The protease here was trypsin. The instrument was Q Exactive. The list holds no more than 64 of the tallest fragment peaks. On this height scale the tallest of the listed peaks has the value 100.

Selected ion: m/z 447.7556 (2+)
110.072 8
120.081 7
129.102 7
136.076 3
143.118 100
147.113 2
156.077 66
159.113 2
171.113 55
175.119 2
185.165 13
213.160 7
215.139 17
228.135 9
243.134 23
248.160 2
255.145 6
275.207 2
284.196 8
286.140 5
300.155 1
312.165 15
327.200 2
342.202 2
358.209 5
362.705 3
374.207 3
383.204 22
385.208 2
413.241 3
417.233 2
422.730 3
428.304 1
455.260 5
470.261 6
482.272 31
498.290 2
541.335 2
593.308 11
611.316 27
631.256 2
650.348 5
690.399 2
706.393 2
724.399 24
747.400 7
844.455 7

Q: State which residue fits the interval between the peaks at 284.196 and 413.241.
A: The difference is 129.045, which corresponds to glutamate (E), residue mass 129.043.

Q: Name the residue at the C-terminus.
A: It is histidine (H).

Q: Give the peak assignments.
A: {"immonium H": 110.072, "a2": 143.118, "y1": 156.077, "b2": 171.113, "int VL-CO": 185.165, "int VL": 213.160, "int LE-CO": 215.139, "int VAG": 228.135, "int LE": 243.134, "y2": 255.145, "b3": 284.196, "int EVA": 300.155, "y3": 312.165, "int VAGV": 327.200, "int VLE": 342.202, "y7 2+": 362.705, "y4": 383.204, "b4": 413.241, "y5": 482.272, "y6-H2O": 593.308, "y6": 611.316, "y7-H2O": 706.393, "y7": 724.399}

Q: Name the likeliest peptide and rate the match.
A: AVLEVAGVH, 99%

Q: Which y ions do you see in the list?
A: y1, y2, y3, y4, y5, y6 and y7.

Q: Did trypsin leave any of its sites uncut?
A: Zero.

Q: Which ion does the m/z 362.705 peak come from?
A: The annotation at m/z 362.705 is y7 2+, which stands for the last 7 residues (LEVAGVH), charge 2+.